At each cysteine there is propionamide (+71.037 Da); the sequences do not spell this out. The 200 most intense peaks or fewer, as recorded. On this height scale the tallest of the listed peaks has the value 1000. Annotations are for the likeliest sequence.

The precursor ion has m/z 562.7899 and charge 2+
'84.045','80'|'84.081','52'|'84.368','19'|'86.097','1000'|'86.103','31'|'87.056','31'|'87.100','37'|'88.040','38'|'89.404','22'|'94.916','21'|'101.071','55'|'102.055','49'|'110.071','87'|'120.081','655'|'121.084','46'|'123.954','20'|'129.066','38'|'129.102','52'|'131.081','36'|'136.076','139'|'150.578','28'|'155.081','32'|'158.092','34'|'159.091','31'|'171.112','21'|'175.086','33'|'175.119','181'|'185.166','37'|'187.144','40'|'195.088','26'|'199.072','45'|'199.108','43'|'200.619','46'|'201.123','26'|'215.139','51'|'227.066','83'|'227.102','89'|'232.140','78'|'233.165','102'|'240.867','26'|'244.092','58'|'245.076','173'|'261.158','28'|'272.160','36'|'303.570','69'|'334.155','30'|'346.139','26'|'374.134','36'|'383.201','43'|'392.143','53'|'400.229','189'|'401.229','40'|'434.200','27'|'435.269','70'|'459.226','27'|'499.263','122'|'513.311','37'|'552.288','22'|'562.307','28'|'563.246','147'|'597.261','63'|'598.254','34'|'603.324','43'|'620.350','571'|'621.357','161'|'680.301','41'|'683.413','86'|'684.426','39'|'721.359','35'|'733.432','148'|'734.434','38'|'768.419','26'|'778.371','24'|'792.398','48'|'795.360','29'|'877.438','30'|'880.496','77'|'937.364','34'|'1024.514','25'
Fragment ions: 175.12 = y1, 435.27 = y3, 620.35 = y5, 733.43 = y6, 880.50 = y7, 245.08 = b2, 392.14 = b3, 158.09 = y1-17, 603.32 = y5-17, 227.07 = b2-18, 374.13 = b3-18, 102.06 = a1, 171.11 = internal IG, 233.17 = internal FI-28, 261.16 = internal FI, 84.05 = imm(E-18), 86.10 = imm(L/I), 88.04 = imm(D), 101.07 = imm(Q), 120.08 = imm(F), 87.10 = imm(L/I) isotope, 121.08 = imm(F) isotope, 621.36 = y5 isotope, 734.43 = y6 isotope
Top candidate: EDFIGQFLR
Match confidence: 99%
Mods: none
Molecular formula: C52H77N13O15
Mass error: -0.9 ppm
Share of listed intensity explained: 59%
Cleavages seen: 5 of 8
Protein match: Acyl-coenzyme A thioesterase 8 (ACOT8, F6RWU6)
Protein positions: 153-161
Observed mass: 1123.565 Da
Stretches of unproven order: E1-D2, G5-Q6, F7-L8
Further peaks fit a co-eluting peptide: IAHAEAQVGFPEVTLGILPGAR [z=4] - 400.23 = y4, 513.31 = y5, 683.41 = y7, 721.36 = b7, 1024.51 = b10

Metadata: The sample is from Bos taurus. Recorded for this sample: strain: German Holstein; material: kidney cortex and medulla; medium: total mixed ration, 15% crude protein. Protein cleavage by trypsin. What were the spectra measured on? Q Exactive HF.